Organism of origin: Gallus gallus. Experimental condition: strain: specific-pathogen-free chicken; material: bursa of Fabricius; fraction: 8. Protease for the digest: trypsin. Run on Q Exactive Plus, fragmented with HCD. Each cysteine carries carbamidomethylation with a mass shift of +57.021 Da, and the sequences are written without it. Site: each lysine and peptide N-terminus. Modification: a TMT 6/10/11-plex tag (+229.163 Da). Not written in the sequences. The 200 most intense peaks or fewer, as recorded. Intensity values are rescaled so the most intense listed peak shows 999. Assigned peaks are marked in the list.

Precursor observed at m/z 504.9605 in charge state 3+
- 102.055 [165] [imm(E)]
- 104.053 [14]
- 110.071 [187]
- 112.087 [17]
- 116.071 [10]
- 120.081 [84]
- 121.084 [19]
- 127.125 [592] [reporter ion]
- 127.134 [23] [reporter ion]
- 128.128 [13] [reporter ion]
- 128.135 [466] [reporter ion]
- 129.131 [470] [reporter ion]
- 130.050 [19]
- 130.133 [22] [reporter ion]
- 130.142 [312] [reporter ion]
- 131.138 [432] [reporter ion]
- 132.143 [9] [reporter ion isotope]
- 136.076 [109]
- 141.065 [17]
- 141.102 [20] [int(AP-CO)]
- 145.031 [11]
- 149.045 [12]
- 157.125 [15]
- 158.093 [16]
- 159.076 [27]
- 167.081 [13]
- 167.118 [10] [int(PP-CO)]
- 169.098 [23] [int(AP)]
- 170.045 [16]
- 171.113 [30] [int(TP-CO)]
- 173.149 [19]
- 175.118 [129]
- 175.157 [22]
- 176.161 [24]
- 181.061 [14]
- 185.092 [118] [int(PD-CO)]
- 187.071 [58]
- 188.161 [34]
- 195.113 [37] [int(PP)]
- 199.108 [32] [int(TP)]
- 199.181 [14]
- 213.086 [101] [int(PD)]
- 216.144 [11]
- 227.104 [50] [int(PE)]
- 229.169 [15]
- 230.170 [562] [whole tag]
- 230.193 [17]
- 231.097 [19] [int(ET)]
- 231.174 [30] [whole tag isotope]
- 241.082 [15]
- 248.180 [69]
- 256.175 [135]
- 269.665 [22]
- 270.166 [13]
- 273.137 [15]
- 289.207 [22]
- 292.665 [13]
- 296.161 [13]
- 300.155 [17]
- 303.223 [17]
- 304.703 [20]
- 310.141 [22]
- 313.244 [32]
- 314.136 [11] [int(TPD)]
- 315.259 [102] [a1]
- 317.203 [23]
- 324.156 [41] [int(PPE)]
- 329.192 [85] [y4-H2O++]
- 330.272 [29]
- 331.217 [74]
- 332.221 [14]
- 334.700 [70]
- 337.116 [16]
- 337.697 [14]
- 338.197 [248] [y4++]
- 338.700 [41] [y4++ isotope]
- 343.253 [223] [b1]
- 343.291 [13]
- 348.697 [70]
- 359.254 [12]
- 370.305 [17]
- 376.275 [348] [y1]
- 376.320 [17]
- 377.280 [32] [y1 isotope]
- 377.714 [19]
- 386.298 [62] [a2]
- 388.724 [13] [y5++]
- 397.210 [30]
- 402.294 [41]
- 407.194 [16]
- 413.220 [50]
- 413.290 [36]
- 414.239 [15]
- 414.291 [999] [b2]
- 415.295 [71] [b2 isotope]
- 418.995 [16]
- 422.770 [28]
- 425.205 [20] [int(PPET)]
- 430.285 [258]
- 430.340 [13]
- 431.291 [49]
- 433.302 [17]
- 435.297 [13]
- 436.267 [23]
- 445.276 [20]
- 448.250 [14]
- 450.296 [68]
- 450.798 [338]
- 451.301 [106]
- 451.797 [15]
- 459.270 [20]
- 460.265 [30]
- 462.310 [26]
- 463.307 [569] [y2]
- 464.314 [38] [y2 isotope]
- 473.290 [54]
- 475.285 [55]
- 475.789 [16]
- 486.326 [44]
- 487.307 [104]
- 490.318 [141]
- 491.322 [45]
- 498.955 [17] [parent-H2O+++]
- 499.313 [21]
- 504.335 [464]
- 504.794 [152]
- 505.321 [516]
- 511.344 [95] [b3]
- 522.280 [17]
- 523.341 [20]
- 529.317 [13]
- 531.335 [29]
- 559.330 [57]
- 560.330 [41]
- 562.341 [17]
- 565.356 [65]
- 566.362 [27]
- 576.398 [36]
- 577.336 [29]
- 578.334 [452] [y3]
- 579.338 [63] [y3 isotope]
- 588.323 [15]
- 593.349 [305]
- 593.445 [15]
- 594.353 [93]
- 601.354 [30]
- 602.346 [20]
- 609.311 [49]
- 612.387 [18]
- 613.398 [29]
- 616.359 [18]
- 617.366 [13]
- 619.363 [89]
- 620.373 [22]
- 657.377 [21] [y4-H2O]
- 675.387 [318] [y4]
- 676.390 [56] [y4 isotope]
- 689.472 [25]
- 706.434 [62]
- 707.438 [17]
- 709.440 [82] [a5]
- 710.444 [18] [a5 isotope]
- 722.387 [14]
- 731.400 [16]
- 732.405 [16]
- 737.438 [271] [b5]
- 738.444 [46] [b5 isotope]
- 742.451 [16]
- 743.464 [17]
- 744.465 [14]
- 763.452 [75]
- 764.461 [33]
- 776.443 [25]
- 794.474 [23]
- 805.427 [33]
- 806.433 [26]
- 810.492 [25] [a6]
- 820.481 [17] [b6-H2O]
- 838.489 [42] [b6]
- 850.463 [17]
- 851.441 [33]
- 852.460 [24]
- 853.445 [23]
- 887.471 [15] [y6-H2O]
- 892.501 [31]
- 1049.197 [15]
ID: IAPPETPDSK
Estimated confidence: 0.99
Modifications: only the fixed ones; Precursor mass error: -0.3 ppm; Share of listed intensity explained: 56%; Cleavages seen: 8 of 9; Protein match: Insulin-like growth factor 2 mRNA-binding protein 1 (IGF2BP1, O42254); Residues: 440-449; Order not shown by the fragments: P4-E5